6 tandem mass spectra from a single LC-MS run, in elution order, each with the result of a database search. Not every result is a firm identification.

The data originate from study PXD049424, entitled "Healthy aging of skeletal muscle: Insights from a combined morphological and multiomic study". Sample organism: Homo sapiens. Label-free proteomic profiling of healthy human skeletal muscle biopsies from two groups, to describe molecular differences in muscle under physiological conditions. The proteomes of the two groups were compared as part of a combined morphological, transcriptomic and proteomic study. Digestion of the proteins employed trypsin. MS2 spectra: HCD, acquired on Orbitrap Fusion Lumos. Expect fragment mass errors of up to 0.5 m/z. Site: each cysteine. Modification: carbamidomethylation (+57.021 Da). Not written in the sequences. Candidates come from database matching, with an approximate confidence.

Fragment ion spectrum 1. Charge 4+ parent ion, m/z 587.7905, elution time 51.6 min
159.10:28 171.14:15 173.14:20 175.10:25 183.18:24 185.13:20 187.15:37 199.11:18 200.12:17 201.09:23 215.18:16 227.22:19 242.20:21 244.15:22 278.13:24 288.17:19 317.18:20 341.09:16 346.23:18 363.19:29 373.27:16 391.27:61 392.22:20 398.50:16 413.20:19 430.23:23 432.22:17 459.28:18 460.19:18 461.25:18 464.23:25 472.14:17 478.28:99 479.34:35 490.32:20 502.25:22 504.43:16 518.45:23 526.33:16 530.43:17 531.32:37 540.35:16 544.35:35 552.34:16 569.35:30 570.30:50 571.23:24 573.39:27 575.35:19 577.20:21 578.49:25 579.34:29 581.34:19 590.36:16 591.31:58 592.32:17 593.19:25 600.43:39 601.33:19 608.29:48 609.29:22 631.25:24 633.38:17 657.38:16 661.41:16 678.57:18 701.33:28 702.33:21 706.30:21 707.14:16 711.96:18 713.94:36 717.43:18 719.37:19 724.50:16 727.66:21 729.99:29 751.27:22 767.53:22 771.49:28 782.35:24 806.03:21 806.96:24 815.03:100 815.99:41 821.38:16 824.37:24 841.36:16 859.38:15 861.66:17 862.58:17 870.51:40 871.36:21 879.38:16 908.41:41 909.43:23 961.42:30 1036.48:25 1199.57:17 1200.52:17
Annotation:
159.10	W immonium
278.13	y2+
363.19	b3+
461.25	b4-NH3+ or b8++
464.23	y3+
478.28	b4+
479.34	b4+ iso1
518.45	b9++
591.31	b5+
592.32	b5+ iso1
593.19	y4+
600.43	y9++
701.33	b6-H2O+
706.30	y5+
713.94	y11++
719.37	b6+
771.49	y12++
815.03	y13++
821.38	y6+
879.38	y14++
908.41	y7+
909.43	y7+ iso1
1036.48	y8+
1199.57	y9+
Proposed peptides:
* KAYDLQSDNLYKSDLEWMK via the M+1 peak - almost certain, 99%
Modified residues: none
Cleavages seen: 15 of 18
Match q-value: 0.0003

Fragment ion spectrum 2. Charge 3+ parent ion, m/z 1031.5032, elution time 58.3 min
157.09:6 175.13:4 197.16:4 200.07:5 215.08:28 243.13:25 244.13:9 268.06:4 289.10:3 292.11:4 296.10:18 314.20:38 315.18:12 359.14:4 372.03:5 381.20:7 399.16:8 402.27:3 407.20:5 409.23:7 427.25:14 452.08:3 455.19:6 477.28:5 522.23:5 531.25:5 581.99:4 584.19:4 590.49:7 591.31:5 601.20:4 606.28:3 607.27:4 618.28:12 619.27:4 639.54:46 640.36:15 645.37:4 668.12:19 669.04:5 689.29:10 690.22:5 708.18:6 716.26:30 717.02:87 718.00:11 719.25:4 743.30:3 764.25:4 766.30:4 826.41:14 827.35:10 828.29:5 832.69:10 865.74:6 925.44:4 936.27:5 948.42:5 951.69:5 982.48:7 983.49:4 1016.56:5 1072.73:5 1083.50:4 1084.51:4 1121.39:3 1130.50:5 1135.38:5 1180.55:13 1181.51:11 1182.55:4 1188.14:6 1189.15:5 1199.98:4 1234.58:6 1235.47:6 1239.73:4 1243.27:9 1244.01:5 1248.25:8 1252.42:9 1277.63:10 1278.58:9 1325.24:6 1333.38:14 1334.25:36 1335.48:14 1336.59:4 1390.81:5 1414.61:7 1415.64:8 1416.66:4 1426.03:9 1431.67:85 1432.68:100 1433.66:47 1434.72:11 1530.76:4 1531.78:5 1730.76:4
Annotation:
157.09	y1-H2O+
175.13	y1+
215.08	a2+
243.13	b2+
296.10	b3-H2O+
314.20	b3+
409.23	b4-H2O+
427.25	b4+
717.02	y14++
766.30	y15++
827.35	y7+
828.29	y7+ iso1
948.42	b8+
1016.56	y20++
1130.50	y22++
1181.51	y11+
1182.55	y11+ iso1
1188.14	y23++
1243.27	y24-H2O++
1252.42	y24++
1278.58	y12+
1333.38	y25++
1426.03	y27++
1432.68	y14+
1531.78	y15+
1730.76	y17+
Proposed peptides:
* EIAIYQDDLEGDAQVPGPPTGVHASEIS(fo)R - about even, 50%
* EIAIYQDDLEGDAQVPGPPTGVHAS(fo)EISR - about even, 40%
Same sequence; the site is what is uncertain.

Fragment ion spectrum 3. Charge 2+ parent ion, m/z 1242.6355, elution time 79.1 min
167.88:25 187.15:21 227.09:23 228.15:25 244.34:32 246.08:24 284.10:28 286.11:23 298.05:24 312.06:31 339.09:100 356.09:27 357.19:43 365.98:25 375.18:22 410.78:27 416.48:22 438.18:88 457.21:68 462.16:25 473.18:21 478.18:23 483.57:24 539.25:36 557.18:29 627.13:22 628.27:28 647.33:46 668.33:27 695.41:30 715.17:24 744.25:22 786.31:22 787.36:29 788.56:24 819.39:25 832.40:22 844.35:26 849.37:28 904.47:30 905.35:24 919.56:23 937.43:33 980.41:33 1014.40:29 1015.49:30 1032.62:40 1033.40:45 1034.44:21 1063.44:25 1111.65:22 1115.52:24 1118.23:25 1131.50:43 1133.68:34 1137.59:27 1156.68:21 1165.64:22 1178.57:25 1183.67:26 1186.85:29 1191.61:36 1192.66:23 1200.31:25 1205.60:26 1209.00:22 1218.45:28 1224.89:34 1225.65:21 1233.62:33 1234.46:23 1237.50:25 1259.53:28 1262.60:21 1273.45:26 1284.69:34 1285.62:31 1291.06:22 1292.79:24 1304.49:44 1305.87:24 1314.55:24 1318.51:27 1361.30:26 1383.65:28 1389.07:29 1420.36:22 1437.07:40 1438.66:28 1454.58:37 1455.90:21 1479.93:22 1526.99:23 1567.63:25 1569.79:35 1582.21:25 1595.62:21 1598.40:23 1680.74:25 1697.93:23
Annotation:
228.15	a2+ or y2-H2O+
246.08	y2+
339.09	b3-H2O+
357.19	b3+
438.18	b4-H2O+
457.21	y4+
539.25	b5-H2O+
557.18	b5+
668.33	b6-H2O+
695.41	y6+
787.36	b7+
849.37	y15++
937.43	y8+
1015.49	y18++
1137.59	y10+
1233.62	prec-H2O++
1284.69	y11+
1285.62	y11+ iso1
1383.65	y12+
1454.58	y13+
1569.79	y14+
1697.93	y15+
Proposed peptides:
* (fo)-NLTVTETQDAVFTVELTHPNVK - highly likely, 85%
Modified residues: formylation on the N-terminus
Cleavages seen: 13 of 21
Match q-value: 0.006

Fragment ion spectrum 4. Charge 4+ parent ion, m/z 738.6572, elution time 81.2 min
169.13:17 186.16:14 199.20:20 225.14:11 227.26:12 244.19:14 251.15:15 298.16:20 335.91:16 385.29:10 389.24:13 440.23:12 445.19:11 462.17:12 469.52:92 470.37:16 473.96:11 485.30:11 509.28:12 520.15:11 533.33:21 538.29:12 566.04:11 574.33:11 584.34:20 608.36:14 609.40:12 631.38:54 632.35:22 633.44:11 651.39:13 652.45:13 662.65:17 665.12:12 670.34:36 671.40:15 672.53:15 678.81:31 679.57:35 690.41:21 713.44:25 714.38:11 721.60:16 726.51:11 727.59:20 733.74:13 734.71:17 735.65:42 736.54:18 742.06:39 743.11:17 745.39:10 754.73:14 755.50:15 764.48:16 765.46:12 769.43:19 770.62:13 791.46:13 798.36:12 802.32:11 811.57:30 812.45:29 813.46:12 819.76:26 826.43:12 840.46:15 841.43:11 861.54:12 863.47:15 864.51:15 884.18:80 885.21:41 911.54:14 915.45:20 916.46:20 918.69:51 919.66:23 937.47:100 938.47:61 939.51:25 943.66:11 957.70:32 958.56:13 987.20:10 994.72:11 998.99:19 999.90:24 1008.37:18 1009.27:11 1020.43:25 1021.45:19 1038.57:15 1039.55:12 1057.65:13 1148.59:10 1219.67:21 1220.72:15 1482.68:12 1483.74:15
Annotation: -
Proposed peptides: not identified

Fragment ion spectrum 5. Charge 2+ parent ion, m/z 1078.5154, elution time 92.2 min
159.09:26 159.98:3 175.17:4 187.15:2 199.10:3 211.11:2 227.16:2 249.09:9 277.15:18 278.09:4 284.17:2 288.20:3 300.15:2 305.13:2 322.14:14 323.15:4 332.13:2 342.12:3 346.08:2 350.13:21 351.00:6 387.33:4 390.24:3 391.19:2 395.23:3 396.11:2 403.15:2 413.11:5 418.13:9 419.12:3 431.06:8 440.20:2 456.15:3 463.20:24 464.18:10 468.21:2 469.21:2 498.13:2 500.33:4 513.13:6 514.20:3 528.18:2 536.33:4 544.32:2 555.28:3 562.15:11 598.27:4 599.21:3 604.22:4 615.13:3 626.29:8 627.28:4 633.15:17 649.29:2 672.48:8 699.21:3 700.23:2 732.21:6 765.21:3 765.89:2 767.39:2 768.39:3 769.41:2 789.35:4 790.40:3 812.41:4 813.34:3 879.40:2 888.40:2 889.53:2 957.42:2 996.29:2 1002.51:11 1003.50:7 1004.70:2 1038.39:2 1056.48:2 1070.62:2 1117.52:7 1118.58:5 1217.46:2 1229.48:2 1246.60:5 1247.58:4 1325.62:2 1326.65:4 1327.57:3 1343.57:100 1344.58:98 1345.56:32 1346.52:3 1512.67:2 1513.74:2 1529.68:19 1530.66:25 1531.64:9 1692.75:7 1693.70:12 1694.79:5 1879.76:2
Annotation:
159.09	W immonium
175.17	y1+
249.09	a2+
277.15	b2+
288.20	y2+
387.33	y3+
463.20	b3+
464.18	b3+ iso1
500.33	y4+
598.27	a4+
626.29	b4+
627.28	b4+ iso1
765.89	y12++
789.35	y6+
812.41	b5+
888.40	y7+
1229.48	y10-H2O+
1326.65	y11-H2O+
1344.58	y11+
1345.56	y11+ iso1
1512.67	y12-H2O+
1530.66	y12+
1531.64	y12+ iso1
1693.70	y13+
1694.79	y13+ iso1
Proposed peptides:
* IYWYWPEDN(deam)VCELVIR - more likely than not, 80%
* IYWYWPEDNVCELVIR via the M+1 peak - less likely, 10%
The extra dalton could be deamidation or an isotope peak.

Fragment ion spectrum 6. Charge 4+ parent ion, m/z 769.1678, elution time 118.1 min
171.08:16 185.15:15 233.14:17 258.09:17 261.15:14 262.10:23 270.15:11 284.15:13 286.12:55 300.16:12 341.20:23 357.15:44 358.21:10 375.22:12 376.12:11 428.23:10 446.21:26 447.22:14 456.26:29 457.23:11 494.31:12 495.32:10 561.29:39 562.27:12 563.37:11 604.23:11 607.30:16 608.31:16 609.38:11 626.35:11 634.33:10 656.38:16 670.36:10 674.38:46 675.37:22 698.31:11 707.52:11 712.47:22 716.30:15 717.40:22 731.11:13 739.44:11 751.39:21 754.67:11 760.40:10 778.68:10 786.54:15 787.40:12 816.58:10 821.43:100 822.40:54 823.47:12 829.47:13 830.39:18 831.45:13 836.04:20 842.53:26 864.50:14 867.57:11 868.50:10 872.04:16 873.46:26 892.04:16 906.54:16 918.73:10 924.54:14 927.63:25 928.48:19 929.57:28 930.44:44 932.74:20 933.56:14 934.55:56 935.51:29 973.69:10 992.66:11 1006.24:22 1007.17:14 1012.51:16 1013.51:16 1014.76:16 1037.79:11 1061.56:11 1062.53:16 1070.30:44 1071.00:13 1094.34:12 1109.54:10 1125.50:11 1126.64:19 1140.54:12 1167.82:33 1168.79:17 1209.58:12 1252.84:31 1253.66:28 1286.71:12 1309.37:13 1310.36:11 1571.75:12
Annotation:
258.09	a3+
262.10	y2+
286.12	b3+
357.15	b4+
375.22	y3+
428.23	y4-H2O+ or a5+
446.21	y4+
456.26	b5+
457.23	b5+ iso1
561.29	y5+
562.27	y5+ iso1
626.35	b7+
656.38	y6-H2O+
674.38	y6+
675.37	y6+ iso1
698.31	y12++
739.44	b8+
821.43	y7+
822.40	y7+ iso1
932.74	b18++
934.55	y8+
935.51	y8+ iso1
973.69	y17++
1006.24	b19++
1037.79	y18++
1062.53	y9+
1070.30	b20++
1094.34	y19++
1126.64	b21++
1167.82	y20++
1209.58	y10+
1252.84	y22++
1309.37	y23++
Proposed peptides:
* DGIAVIGIFLKIGHENGEFQIFLDALDK via the M+1 peak - almost certain, 98%
Modified residues: none
Cleavages seen: 19 of 27
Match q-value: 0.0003